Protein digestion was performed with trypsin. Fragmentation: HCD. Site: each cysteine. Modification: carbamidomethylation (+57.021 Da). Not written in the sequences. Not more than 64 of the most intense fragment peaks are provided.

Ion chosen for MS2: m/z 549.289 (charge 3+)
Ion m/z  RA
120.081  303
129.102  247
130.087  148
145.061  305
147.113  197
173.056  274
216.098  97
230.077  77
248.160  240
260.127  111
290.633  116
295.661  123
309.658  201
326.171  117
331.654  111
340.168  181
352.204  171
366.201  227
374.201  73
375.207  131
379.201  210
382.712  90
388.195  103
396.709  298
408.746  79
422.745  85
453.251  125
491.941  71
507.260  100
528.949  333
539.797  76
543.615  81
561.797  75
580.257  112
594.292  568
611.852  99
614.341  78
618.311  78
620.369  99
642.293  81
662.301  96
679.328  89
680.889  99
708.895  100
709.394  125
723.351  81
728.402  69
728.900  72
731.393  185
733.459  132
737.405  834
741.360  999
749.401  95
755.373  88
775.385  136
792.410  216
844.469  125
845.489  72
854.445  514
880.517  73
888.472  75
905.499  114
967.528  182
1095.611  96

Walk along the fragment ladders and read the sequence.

The neutral mass is 1644.845 Da for the 3+ precursor at m/z 549.289.

y series, read from the C-terminus, beginning at water plus a proton (19.018):
y1 147.113: +128.095 = K
y2 248.160: +101.047 = T
y3 379.201: +131.041 = M
y4 507.260: +128.059 = Q
y5 594.292: +87.032 = S
y6 741.360: +147.068 = F
y7 854.445: +113.085 = L/I
y8 967.528: +113.083 = L/I
Gap between the last y ion and the whole peptide (MH+): 678.32 = an open gap

With a proton (1.007) as the starting point, the b ladder from the N-terminus reads:
b ion 173.056: +172.049 = a gap, perhaps D + G
b ion 230.077: +57.021 = G
b ion 580.257: +350.180 = an open gap
b ion 679.328: +99.071 = V
b ion 792.410: +113.082 = L/I
b ion 905.499: +113.089 = L/I

Partial sequence: {172.049}G{350.180}VLLFSQMTK. Read L as L or I.

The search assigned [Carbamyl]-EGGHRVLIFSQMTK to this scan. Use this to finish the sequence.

[Carbamyl]-E weighs 172.048, for the gap of 172.049.
GHR weighs 350.181, for the gap of 350.180.
Whole peptide: calculated 1644.841 Da, measured 1644.845.

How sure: 99%
Peak labels:
  741.360 y6
  737.405 y13++
  594.292 y5
  854.445 y7
  145.061 a1
  120.081 immonium F
  396.709 b7++
  173.056 b1
  129.102 y1-H2O
  248.160 y2
  792.410 b7
  379.201 y3
  147.113 y1
  967.528 y8
  340.168 b6++
  130.087 y1-NH3
  775.385 b7-NH3
  453.251 b8++
  709.394 y12++ M+1
  290.633 b5++
  905.499 b8
  580.257 b5
  331.654 b6-NH3++
  388.195 b7-NH3++
  507.260 y4
  708.895 y12++
  611.852 y10++
  216.098 internal SQ
  662.301 b6-NH3
  679.328 b6
  543.615 parent-NH3+++
  723.351 y6-H2O
  230.077 b2
  888.472 b8-NH3
  728.900 y13-H2O++ M+1
  491.941 y13+++
  728.402 y13-H2O++